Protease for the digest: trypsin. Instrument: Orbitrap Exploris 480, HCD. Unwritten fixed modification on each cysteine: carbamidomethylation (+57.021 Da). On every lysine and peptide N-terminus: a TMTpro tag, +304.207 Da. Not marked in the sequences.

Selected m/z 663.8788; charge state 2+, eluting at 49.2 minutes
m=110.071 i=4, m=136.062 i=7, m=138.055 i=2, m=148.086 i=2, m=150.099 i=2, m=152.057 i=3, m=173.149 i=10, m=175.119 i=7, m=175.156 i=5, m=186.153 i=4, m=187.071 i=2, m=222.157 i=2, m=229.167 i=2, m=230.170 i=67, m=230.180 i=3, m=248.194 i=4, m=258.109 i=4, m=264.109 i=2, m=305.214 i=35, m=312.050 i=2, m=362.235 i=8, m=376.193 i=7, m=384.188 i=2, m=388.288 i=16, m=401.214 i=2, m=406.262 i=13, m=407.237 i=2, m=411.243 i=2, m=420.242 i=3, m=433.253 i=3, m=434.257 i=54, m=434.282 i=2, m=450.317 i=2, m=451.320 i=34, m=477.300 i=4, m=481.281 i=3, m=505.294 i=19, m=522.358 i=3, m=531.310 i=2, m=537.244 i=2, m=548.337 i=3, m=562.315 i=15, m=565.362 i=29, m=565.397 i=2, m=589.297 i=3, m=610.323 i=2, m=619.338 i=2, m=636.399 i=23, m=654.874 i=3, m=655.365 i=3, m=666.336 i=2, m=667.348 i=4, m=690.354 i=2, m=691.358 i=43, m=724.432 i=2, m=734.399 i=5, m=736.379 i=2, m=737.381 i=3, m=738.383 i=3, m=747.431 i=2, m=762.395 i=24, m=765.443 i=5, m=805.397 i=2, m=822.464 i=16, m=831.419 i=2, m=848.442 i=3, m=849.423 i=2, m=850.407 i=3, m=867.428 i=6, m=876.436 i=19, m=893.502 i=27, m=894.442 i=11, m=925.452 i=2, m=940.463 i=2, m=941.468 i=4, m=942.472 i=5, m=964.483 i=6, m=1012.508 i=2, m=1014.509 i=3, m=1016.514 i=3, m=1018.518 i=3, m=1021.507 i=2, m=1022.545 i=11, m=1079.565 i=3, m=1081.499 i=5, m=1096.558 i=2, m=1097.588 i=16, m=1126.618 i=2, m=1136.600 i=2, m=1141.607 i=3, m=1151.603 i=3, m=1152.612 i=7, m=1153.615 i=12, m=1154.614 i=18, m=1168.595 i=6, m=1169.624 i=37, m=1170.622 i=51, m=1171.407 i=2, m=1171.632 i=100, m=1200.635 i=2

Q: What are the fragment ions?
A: 451.320 (y1 +K), 565.362 (y2 +N), 636.399 (y3 +A), 765.443 (y4 +E), 822.464 (y5 +G), 893.502 (y6 +A), 434.257 (b1 +E), 505.294 (b2 +A), 562.315 (b3 +G), 691.358 (b4 +E), 762.395 (b5 +A), 876.436 (b6 +N), 548.337 (y2-NH3), 747.431 (y4-H2O), 406.262 (a1), 477.300 (a2), 734.399 (a5), 848.442 (a6), 654.874 (precursor-H2O(2+)), 655.365 (precursor-NH3(2+)), 258.109 (internal AGE), 305.214 (tag ion)

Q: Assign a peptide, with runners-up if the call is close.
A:
* EAGEANK: very strong